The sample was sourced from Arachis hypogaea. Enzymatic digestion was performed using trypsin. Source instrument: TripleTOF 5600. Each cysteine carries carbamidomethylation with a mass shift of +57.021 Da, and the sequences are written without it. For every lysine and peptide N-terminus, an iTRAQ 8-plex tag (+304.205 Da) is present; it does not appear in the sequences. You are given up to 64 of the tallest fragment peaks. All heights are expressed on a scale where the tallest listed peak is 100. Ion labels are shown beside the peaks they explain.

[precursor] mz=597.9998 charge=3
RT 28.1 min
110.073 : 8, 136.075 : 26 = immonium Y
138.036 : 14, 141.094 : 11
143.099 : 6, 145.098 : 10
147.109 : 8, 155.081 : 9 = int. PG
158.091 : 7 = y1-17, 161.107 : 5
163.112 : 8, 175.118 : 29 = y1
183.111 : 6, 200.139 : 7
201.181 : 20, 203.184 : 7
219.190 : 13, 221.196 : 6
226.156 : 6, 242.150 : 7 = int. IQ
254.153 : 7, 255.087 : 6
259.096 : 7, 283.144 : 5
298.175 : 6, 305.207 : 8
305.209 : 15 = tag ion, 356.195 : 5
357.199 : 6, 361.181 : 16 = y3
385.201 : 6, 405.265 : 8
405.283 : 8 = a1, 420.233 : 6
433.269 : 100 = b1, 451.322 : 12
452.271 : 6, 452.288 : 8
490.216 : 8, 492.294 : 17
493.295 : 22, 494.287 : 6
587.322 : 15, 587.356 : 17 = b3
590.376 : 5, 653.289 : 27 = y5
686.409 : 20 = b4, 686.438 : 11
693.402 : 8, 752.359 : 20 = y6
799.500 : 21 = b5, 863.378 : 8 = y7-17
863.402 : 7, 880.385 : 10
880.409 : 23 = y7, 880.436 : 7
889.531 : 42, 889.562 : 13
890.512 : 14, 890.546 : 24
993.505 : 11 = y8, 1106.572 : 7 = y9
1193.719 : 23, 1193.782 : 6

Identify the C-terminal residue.
R, arginine.

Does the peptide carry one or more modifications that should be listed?
No reportable modification.

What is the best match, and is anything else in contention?
QPGVLIQVYEGER
Probability: 99%

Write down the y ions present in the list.
y1, y3, y5, y6, y7, y8 and y9.